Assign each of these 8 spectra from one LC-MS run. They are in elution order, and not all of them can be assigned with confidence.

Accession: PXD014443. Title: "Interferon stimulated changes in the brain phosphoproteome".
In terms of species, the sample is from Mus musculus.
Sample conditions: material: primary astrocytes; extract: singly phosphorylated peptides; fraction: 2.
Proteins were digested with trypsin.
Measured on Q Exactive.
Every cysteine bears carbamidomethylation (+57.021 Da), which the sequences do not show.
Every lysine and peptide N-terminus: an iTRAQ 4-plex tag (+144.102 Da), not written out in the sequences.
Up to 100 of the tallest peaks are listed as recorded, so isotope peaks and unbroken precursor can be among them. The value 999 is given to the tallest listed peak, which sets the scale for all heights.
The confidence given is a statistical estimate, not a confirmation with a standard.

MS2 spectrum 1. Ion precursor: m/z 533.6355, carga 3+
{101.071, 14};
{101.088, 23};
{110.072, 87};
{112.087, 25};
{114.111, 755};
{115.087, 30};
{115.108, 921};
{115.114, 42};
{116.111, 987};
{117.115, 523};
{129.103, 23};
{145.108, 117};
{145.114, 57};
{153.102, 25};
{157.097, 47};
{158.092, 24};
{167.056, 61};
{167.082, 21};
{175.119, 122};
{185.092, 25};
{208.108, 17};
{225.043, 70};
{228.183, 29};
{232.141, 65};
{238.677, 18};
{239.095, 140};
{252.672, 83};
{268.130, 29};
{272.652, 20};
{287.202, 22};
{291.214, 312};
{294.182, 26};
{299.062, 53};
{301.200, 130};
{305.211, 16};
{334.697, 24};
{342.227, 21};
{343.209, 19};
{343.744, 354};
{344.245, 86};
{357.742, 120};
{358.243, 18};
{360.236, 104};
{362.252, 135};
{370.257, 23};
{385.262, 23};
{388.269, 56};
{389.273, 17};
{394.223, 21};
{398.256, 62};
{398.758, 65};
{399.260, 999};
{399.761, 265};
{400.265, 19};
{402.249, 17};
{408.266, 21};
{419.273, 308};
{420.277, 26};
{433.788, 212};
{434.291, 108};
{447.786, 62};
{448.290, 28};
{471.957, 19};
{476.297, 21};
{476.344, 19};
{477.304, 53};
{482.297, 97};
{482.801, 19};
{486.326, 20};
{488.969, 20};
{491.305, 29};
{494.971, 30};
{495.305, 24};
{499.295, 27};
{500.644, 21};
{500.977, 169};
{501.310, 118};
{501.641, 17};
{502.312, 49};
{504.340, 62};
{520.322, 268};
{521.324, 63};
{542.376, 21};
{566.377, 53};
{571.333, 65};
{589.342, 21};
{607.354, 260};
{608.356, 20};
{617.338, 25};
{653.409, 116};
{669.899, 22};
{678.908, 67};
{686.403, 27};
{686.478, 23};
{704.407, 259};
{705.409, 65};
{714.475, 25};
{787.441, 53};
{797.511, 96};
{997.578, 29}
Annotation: 291.214 = y_1 +K, 362.252 = y_2 +A, 419.273 = y_3 +G, 520.322 = y_4 +T, 607.354 = y_5 +S, 704.407 = y_6 +P, 232.141 = b_1 +S, 504.340 = b_2 +K, 252.672 = b_2 2+, 301.200 = b_3 2+ +P, 714.475 = b_4 +L, 357.742 = b_4 2+, 344.245 = y_2-H2O, 402.249 = y_3-NH3, 502.312 = y_4-H2O, 589.342 = y_5-H2O, 686.403 = y_6-H2O, 787.441 = y_7-H3PO4, 394.223 = y_7-H3PO4 2+, 997.578 = y_9-H3PO4, 499.295 = y_9-H3PO4 2+, 486.326 = b_2-H2O, 797.511 = b_5-H3PO4, 399.260 = b_5-H3PO4 2+, 447.786 = b_6-H3PO4 2+, 491.305 = b_7-H3PO4 2+, 476.344 = a_2, 686.478 = a_4, 500.977 = prec-H3PO4 3+, 157.097 = internal PS-CO, 167.082 = internal PS-H2O, 185.092 = internal PS, 370.257 = internal KP, 145.108 = cleaved tag, 114.111 = tag reporter, 115.108 = tag reporter, 115.114 = tag reporter, 116.111 = tag reporter, 117.115 = tag reporter, 358.243 = b_4 2+ M+1, 399.761 = b_5-H3PO4 2+ M+1, 400.265 = b_5-H3PO4 2+ M+2, 420.277 = y_3 M+1, 448.290 = b_6-H3PO4 2+ M+1, 501.310 = prec-H3PO4 3+ M+1, 501.641 = prec-H3PO4 3+ M+2, 521.324 = y_4 M+1, 608.356 = y_5 M+1, 705.409 = y_6 M+1
Shortlist:
#1 SKPLT[Phospho]PSTGAK: confident, 99%
Formula: C59[13C]9H120N16[15N]3O22P
Observed mass: 1597.885 Da

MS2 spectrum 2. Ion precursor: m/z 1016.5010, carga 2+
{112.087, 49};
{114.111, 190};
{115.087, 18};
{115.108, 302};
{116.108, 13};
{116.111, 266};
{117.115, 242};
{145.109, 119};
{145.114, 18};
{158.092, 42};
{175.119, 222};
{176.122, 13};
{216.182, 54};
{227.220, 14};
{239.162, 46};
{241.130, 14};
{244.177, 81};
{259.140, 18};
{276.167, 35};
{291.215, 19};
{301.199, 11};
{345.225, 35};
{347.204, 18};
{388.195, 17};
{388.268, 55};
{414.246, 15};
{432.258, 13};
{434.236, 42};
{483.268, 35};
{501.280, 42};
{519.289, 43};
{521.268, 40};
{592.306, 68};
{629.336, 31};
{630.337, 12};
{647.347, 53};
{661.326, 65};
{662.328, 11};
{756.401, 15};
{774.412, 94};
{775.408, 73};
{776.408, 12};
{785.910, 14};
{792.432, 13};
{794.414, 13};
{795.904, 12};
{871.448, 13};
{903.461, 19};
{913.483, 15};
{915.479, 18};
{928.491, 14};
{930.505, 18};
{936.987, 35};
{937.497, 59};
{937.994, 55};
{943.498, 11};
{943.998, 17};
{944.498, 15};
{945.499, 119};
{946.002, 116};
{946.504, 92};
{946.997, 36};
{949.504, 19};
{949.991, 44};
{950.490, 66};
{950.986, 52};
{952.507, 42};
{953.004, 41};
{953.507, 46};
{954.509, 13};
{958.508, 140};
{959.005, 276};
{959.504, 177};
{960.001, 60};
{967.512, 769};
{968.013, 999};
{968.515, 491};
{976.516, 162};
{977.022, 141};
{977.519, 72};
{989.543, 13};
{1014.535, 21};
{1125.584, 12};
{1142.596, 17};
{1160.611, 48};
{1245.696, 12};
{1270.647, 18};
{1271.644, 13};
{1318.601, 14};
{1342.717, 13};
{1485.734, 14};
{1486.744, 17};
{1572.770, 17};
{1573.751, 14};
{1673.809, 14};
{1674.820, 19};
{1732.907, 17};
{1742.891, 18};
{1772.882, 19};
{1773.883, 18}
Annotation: 175.119 = y_1 +R, 276.167 = y_2 +T, 347.204 = y_3 +A, 434.236 = y_4 +S, 521.268 = y_5 +S, 592.306 = y_6 +A, 244.177 = b_1 +V, 345.225 = b_2 +T, 432.258 = b_3 +S, 519.289 = b_4 +S, 647.347 = b_5 +Q, 903.461 = b_7 +QQ, 1160.611 = b_9 +TR, 158.092 = y_1-NH3, 259.140 = y_2-NH3, 661.326 = y_7-H3PO4, 774.412 = y_8-H3PO4, 930.505 = y_9-H3PO4, 414.246 = b_3-H2O, 501.280 = b_4-H2O, 629.336 = b_5-H2O, 1142.596 = b_9-H2O, 1342.717 = b_11-H3PO4, 794.414 = b_14-H3PO4 2+, 216.182 = a_1, 967.512 = prec-H3PO4 2+, 112.087 = immonium R-NH3, 145.109 = cleaved tag, 114.111 = tag reporter, 115.108 = tag reporter, 116.108 = tag reporter, 116.111 = tag reporter, 117.115 = tag reporter, 176.122 = y_1 M+1, 630.337 = b_5-H2O M+1, 662.328 = y_7-H3PO4 M+1, 968.013 = prec-H3PO4 2+ M+1, 968.515 = prec-H3PO4 2+ M+2
Shortlist:
#1 VTSSQQQTRIS[Phospho]ASSATR: confident, 98%
Formula: C75[13C]3H139N27[15N]O33P
Observed mass: 2030.987 Da

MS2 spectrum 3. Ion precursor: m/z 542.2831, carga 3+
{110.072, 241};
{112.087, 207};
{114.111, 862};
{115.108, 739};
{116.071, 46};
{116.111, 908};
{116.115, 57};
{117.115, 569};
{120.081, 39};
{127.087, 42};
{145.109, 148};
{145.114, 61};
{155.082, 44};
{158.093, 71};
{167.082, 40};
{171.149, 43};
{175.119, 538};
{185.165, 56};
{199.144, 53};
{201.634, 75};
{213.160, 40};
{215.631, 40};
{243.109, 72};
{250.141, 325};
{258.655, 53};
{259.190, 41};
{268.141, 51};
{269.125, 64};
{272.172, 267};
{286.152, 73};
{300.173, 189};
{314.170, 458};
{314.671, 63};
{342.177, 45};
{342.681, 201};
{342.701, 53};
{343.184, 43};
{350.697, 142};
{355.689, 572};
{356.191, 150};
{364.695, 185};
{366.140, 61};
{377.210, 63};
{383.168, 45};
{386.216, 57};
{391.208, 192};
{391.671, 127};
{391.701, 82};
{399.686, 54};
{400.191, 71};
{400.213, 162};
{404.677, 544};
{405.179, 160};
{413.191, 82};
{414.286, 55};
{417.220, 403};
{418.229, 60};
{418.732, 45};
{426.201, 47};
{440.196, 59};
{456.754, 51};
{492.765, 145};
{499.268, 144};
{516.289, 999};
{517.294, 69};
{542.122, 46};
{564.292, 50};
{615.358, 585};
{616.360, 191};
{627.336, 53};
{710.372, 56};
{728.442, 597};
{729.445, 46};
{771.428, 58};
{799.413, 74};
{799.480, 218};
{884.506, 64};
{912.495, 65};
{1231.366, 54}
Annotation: 175.119 = y_1 +R, 417.220 = y_3 +NQ, 516.289 = y_4 +V, 615.358 = y_5 +V, 728.442 = y_6 +L, 799.480 = y_7 +A, 215.631 = b_2 2+ +RE, 158.093 = y_1-NH3, 286.152 = y_2-NH3, 400.191 = y_3-NH3, 250.141 = b_3-H3PO4 2+, 627.336 = b_4-H3PO4, 314.170 = b_4-H3PO4 2+, 364.695 = b_5-H3PO4 2+, 404.677 = b_5-H2O 2+, 799.413 = b_6-H3PO4, 400.213 = b_6-H3PO4 2+, 440.196 = b_6-H2O 2+, 912.495 = b_7-H3PO4, 456.754 = b_7-H3PO4 2+, 171.149 = internal VV-CO, 185.165 = internal LV-CO, 199.144 = internal VV, 213.160 = internal LV, 243.109 = internal NQ, 342.177 = internal VNQ, 112.087 = immonium R-NH3, 145.109 = cleaved tag, 114.111 = tag reporter, 115.108 = tag reporter, 116.111 = tag reporter, 116.115 = tag reporter, 117.115 = tag reporter, 314.671 = b_4-H3PO4 2+ M+1, 405.179 = b_5-H2O 2+ M+1, 517.294 = y_4 M+1, 616.360 = y_5 M+1, 729.445 = y_6 M+1
Shortlist:
#1 RES[Phospho]QTALVVNQR: confident, 99%
Formula: C61[13C]3H114N22[15N]O24P
Observed mass: 1623.827 Da

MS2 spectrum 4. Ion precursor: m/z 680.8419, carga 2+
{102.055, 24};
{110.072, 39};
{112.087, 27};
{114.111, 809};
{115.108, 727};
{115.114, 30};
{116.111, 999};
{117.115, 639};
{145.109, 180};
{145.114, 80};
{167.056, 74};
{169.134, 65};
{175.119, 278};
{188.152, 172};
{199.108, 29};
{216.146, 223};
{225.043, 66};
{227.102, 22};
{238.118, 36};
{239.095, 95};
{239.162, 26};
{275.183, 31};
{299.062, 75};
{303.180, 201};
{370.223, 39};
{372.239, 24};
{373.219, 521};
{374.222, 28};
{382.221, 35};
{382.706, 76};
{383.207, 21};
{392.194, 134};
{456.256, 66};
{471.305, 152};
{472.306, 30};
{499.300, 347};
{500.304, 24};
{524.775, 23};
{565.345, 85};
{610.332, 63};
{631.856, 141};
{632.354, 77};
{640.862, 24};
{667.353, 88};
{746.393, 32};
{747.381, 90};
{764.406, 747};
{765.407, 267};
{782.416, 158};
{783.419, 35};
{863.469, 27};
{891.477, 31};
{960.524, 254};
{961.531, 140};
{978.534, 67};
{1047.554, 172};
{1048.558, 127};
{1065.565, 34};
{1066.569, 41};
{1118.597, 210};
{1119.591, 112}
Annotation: 175.119 = y_1 +R, 373.219 = y_3 +PT, 216.146 = b_1 +A, 303.180 = b_2 +S, 499.300 = b_4 +PV, 456.256 = y_4-H3PO4, 610.332 = y_6-H3PO4, 667.353 = y_7-H3PO4, 764.406 = y_8-H3PO4, 382.706 = y_8-H3PO4 2+, 863.469 = y_9-H3PO4, 960.524 = y_10-H3PO4, 1047.554 = y_11-H3PO4, 382.221 = b_3-H2O, 188.152 = a_1, 275.183 = a_2, 372.239 = a_3, 471.305 = a_4, 631.856 = prec-H3PO4 2+, 199.108 = internal PT, 112.087 = immonium R-NH3, 145.109 = cleaved tag, 114.111 = tag reporter, 115.108 = tag reporter, 115.114 = tag reporter, 116.111 = tag reporter, 117.115 = tag reporter, 374.222 = y_3 M+1, 383.207 = y_8-H3PO4 2+ M+1, 472.306 = a_4 M+1, 500.304 = b_4 M+1, 632.354 = prec-H3PO4 2+ M+1, 765.407 = y_8-H3PO4 M+1, 961.531 = y_10-H3PO4 M+1, 1048.558 = y_11-H3PO4 M+1
Shortlist:
#1 ASPVPGPGT[Phospho]PTR: confident, 98%
Formula: C53[13C]3H94N16[15N]O20P
Observed mass: 1359.669 Da

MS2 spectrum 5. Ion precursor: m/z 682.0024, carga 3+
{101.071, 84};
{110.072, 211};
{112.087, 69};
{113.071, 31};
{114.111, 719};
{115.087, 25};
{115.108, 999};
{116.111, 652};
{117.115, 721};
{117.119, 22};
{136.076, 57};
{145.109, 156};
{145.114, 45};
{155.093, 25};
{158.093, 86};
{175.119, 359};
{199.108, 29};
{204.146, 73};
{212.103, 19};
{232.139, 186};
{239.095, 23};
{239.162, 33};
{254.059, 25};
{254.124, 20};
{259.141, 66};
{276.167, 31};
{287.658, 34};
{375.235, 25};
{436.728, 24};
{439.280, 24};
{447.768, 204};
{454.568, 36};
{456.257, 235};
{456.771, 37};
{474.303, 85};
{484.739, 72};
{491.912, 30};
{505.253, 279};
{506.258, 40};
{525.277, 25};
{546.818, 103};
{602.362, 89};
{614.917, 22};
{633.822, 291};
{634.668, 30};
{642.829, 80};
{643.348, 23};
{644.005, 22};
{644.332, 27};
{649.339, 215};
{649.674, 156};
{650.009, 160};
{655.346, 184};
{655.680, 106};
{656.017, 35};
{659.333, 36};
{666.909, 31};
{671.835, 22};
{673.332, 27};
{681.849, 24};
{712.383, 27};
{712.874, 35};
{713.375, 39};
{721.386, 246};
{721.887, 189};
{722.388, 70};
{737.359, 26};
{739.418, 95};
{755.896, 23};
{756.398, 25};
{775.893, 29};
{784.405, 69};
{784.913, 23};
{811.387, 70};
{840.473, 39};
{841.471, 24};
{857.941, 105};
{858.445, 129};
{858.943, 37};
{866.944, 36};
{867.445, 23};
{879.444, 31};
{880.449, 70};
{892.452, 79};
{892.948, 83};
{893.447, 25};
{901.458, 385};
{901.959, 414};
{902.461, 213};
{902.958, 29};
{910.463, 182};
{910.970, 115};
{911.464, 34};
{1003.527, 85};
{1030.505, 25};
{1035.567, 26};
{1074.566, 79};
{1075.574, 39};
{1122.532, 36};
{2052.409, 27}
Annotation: 175.119 = y_1 +R, 276.167 = y_2 +T, 375.235 = y_3 +V, 474.303 = y_4 +V, 602.362 = y_5 +Q, 739.418 = y_6 +H, 840.473 = y_7 +T, 1003.527 = y_8 +Y, 1074.566 = y_9 +A, 721.386 = y_12 2+ +PNR, 232.139 = b_1 +S, 158.093 = y_1-NH3, 259.141 = y_2-NH3, 712.383 = y_12-H2O 2+, 712.874 = y_12-NH3 2+, 755.896 = y_13-H3PO4 2+, 784.405 = y_14-H3PO4 2+, 857.941 = y_15-H3PO4 2+, 505.253 = b_4-H3PO4, 436.728 = b_7-H3PO4 2+, 204.146 = a_1, 649.339 = prec-H3PO4 3+, 212.103 = internal PN, 101.071 = immonium Q, 110.072 = immonium H, 112.087 = immonium R-NH3, 136.076 = immonium Y, 145.109 = cleaved tag, 114.111 = tag reporter, 115.108 = tag reporter, 116.111 = tag reporter, 117.115 = tag reporter, 117.119 = tag reporter, 506.258 = b_4-H3PO4 M+1, 649.674 = prec-H3PO4 3+ M+1, 650.009 = prec-H3PO4 3+ M+2, 713.375 = y_12-NH3 2+ M+1, 721.887 = y_12 2+ M+1, 722.388 = y_12 2+ M+2, 756.398 = y_13-H3PO4 2+ M+1, 784.913 = y_14-H3PO4 2+ M+1, 841.471 = y_7 M+1, 858.445 = y_15-H3PO4 2+ M+1, 858.943 = y_15-H3PO4 2+ M+2, 1075.574 = y_9 M+1
Shortlist:
#1 SFGS[Phospho]PNRAYTHQVVTR: confident, 99%
Formula: C83[13C]3H135N27[15N]O28P
Observed mass: 2042.985 Da

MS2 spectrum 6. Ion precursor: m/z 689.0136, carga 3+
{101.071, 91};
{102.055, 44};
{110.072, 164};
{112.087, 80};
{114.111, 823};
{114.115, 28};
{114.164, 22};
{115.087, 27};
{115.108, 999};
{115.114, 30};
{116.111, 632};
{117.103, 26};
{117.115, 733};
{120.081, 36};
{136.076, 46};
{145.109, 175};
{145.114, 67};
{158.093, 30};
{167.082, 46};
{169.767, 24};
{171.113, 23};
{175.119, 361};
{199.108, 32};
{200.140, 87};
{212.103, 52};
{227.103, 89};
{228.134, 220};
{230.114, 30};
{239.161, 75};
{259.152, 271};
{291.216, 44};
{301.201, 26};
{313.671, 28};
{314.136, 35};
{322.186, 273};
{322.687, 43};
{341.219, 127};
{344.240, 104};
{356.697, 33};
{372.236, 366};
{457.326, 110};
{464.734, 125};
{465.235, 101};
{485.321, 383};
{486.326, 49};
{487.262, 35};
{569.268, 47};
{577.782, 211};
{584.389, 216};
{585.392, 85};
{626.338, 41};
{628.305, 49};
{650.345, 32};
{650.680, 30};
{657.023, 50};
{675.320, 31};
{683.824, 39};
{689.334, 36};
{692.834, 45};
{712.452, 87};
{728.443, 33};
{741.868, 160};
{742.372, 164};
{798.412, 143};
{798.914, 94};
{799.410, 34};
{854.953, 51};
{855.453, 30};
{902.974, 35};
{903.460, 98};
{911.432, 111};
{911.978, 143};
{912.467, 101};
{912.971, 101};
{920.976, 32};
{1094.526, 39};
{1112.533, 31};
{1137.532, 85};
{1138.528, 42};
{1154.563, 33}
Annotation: 175.119 = y_1 +R, 322.186 = y_5 2+, 259.152 = b_1 +N, 372.236 = b_2 +I, 485.321 = b_3 +L, 584.389 = b_4 +V, 712.452 = b_5 +Q, 158.093 = y_1-NH3, 626.338 = y_5-NH3, 313.671 = y_5-NH3 2+, 356.697 = y_6-H3PO4 2+, 464.734 = y_8-H3PO4 2+, 1154.563 = y_10-H3PO4, 577.782 = y_10-H3PO4 2+, 628.305 = y_11-H3PO4 2+, 741.868 = y_13-H3PO4 2+, 798.412 = y_14-H3PO4 2+, 854.953 = y_15-H3PO4 2+, 344.240 = a_2, 457.326 = a_3, 171.113 = internal TP-CO, 199.108 = internal TP, 200.140 = internal VQ-CO, 212.103 = internal QT-H2O, 227.103 = internal PE, 228.134 = internal VQ, 230.114 = internal QT, 314.136 = internal PES, 341.219 = internal LVQ, 101.071 = immonium Q, 102.055 = immonium E, 112.087 = immonium R-NH3, 145.109 = cleaved tag, 114.111 = tag reporter, 114.115 = tag reporter, 115.108 = tag reporter, 115.114 = tag reporter, 116.111 = tag reporter, 117.103 = tag reporter, 117.115 = tag reporter, 322.687 = y_5 2+ M+1, 465.235 = y_8-H3PO4 2+ M+1, 486.326 = b_3 M+1, 585.392 = b_4 M+1, 742.372 = y_13-H3PO4 2+ M+1, 798.914 = y_14-H3PO4 2+ M+1, 799.410 = y_14-H3PO4 2+ M+2, 855.453 = y_15-H3PO4 2+ M+1
Shortlist:
#1 NILVQTPESES[Phospho]PQSRR: fairly confident, 90%
#2 NILVQTPES[Phospho]ESPQSRR: doubtful, 5%
Same sequence; the site is what is uncertain.
Formula: C80[13C]3H142N26[15N]O32P
Observed mass: 2064.019 Da

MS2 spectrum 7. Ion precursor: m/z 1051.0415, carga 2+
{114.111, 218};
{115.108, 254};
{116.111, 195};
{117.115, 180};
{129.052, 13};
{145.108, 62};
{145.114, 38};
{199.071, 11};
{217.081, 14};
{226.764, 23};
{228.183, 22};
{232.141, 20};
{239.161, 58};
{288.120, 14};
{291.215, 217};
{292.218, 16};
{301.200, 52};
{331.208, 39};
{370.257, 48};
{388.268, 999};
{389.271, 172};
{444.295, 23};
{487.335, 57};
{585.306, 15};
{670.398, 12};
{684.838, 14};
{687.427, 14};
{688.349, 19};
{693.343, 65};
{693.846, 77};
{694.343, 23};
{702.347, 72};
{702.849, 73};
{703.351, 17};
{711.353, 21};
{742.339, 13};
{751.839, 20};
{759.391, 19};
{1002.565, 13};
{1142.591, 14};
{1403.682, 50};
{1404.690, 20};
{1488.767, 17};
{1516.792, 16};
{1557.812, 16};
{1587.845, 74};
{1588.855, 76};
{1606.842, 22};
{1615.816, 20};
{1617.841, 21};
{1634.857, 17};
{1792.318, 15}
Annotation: 291.215 = y_1 +K, 388.268 = y_2 +P, 487.335 = y_3 +V, 232.141 = b_1 +S, 331.208 = b_2 +V, 444.295 = b_3 +I, 687.427 = b_5 +SR, 370.257 = y_2-H2O, 670.398 = b_5-NH3, 1403.682 = b_12-H3PO4, 702.347 = b_12-H3PO4 2+, 199.071 = internal SE-H2O, 217.081 = internal SE, 145.108 = cleaved tag, 114.111 = tag reporter, 115.108 = tag reporter, 116.111 = tag reporter, 117.115 = tag reporter, 292.218 = y_1 M+1, 389.271 = y_2 M+1, 702.849 = b_12-H3PO4 2+ M+1, 703.351 = b_12-H3PO4 2+ M+2, 1404.690 = b_12-H3PO4 M+1
Shortlist:
#1 SVISRSS[Phospho]QSESEIVPK: doubtful, 30%
#2 SVISRSSQS[Phospho]ESEIVPK: doubtful, 25%
#3 SVISRS[Phospho]SQSESEIVPK: doubtful, 25%
#4 SVISRSSQSES[Phospho]EIVPK: doubtful, 20%
Same sequence; the site is what is uncertain.
Observed mass: 2100.068 Da

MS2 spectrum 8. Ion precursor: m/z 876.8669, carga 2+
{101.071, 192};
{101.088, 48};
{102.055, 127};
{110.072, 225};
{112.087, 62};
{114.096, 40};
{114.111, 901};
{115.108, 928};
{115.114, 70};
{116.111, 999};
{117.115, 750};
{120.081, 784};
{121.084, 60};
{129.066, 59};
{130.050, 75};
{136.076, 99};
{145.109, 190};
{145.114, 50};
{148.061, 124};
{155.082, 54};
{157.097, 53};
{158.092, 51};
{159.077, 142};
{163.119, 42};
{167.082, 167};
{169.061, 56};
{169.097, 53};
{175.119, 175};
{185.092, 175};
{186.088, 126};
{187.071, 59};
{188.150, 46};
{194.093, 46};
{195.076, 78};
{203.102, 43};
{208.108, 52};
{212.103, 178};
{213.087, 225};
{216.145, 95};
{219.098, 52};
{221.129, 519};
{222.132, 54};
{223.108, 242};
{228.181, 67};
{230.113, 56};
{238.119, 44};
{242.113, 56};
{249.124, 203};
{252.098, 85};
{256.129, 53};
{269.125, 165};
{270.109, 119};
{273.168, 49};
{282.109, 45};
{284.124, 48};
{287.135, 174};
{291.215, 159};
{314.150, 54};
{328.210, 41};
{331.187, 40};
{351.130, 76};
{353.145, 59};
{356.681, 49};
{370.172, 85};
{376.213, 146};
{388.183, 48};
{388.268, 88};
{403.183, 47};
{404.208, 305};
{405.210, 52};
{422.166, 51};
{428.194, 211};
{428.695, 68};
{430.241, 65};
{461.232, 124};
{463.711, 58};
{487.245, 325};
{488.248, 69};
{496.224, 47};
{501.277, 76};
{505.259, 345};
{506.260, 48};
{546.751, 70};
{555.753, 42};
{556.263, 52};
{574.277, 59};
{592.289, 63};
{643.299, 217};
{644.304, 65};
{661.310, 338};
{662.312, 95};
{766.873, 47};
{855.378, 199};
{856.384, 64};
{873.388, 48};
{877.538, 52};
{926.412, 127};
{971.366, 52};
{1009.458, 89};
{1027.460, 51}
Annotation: 223.108 = y_2 +FG, 216.145 = b_1 +A, 273.168 = b_2 +G, 404.208 = b_3 +M, 505.259 = b_4 +T, 592.289 = b_5 +S, 971.366 = b_8 +S[Phospho]PD, 487.245 = b_4-H2O, 574.277 = b_5-H2O, 661.310 = b_6-H3PO4, 873.388 = b_8-H3PO4, 188.150 = a_1, 376.213 = a_3, 269.125 = internal TGQ-H2O, 284.124 = internal PDA, 287.135 = internal TGQ, 388.183 = internal TTGQ, 101.071 = immonium Q, 120.081 = immonium F, 145.109 = cleaved tag, 114.111 = tag reporter, 115.108 = tag reporter, 115.114 = tag reporter, 116.111 = tag reporter, 117.115 = tag reporter, 121.084 = immonium F M+1, 405.210 = b_3 M+1, 488.248 = b_4-H2O M+1, 506.260 = b_4 M+1, 662.312 = b_6-H3PO4 M+1
Shortlist:
#1 AGMTSS[Phospho]PDATTGQTFG: confident, 98%
Formula: C66[13C]3H110N18[15N]O30PS
Observed mass: 1751.719 Da